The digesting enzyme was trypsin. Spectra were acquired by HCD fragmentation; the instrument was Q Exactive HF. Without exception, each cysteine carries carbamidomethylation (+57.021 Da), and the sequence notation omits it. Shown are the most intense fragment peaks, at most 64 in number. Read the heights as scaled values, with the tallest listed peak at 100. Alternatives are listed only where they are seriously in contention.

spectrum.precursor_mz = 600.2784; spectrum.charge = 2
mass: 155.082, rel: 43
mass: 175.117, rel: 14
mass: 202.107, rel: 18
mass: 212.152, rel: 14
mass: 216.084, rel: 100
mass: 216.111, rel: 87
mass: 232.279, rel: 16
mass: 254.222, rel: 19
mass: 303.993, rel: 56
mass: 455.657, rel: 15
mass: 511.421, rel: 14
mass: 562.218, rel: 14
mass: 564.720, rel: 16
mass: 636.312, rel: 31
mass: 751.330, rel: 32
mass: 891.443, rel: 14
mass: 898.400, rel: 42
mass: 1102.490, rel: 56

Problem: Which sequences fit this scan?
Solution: {"PGFFDFEGQR": "99%"}

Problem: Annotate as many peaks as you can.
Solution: 155.08 (b2), 175.12 (y1), 636.31 (y5), 751.33 (y6), 898.40 (y7), 1102.49 (y9)

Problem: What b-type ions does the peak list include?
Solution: b2.